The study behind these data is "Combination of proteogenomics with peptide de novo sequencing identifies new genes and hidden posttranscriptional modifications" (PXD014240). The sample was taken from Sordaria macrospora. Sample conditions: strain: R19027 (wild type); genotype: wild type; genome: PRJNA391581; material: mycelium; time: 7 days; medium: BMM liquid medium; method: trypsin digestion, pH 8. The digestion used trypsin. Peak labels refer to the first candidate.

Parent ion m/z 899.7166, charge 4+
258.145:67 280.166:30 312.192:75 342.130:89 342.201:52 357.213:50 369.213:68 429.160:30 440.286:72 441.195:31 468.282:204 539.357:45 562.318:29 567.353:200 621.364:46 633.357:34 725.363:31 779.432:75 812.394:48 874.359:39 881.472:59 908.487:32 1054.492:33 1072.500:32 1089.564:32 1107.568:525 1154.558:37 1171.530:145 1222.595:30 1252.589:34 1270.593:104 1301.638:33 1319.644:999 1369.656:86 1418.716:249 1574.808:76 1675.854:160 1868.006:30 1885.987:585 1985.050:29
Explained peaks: internal TGV (258.145) | internal IPT (312.192) | internal PED (342.130) | b3 (342.201) | internal TGVV (357.213) | internal PITG (369.213) | internal SPED (429.160) | internal PEDV (441.195) | internal PITGV (468.282) | y5 (562.318) | internal PITGVV (567.353) | b6-H2O (621.364) | y6 (633.357) | y8 (881.472) | b8-H2O (908.487) | y10-H2O (1089.564) | y10 (1107.568) | y11 (1222.595) | y12-H2O (1301.638) | y12 (1319.644) | y13 (1418.716) | y15 (1574.808) | y16 (1675.854) | y18 (1885.987) | y19 (1985.050)
Peptide call: DIIPTVTWGTSPEDVVPITGVVPDPETFATEGKK (90%)
Precursor error: +0.8 ppm
Share of listed intensity explained: 82%
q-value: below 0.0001
Protein: 3-isopropylmalate dehydratase (SMACR_01760, A0A8S8ZY95)
Protein positions: 297-330
Observed mass: 3594.837 Da
Order taken from the database: D1-I3, P4-V15, P17-I18, G20-V21, P25-E26, T27-F28, T30-K34